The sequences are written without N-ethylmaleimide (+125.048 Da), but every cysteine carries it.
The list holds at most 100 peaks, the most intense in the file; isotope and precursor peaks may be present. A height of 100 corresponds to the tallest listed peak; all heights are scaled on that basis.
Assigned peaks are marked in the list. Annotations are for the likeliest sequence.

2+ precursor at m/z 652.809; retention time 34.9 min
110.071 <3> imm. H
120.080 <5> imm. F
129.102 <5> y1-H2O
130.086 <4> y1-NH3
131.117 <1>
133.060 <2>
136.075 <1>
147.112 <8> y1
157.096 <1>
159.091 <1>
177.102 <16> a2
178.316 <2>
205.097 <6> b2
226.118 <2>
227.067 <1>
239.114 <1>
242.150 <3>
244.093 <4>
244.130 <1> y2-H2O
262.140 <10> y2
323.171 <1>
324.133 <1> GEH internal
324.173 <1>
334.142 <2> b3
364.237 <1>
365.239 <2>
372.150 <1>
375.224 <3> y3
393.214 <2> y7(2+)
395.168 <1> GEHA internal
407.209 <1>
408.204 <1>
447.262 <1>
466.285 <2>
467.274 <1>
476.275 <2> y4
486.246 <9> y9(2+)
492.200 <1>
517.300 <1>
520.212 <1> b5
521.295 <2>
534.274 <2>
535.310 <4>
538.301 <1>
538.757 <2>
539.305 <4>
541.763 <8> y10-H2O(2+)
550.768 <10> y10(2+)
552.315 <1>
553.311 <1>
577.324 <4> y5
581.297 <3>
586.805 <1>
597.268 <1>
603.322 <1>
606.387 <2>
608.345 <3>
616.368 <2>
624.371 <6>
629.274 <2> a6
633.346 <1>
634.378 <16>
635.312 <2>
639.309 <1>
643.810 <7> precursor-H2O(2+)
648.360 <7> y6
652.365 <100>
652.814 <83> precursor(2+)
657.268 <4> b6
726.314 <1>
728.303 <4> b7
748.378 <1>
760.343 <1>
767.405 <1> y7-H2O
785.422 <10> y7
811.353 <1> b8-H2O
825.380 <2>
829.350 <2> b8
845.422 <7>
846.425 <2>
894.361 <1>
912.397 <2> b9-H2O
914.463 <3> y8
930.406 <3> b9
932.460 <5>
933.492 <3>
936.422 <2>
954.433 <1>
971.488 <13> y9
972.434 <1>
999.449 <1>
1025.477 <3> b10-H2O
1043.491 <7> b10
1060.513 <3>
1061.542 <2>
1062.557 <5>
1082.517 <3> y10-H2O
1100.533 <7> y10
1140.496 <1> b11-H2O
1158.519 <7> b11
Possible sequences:
1. GFEGEHATTLDK [0.99]
Calculated monoisotopic mass: 1303.6044 Da | Share of listed intensity explained: 54% | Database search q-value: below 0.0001 | Measured neutral mass: 1303.603 Da

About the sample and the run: Species in the dataset: Yarrowia lipolytica and Rhodotorula toruloides. Protein cleavage by trypsin. Fragmented using HCD.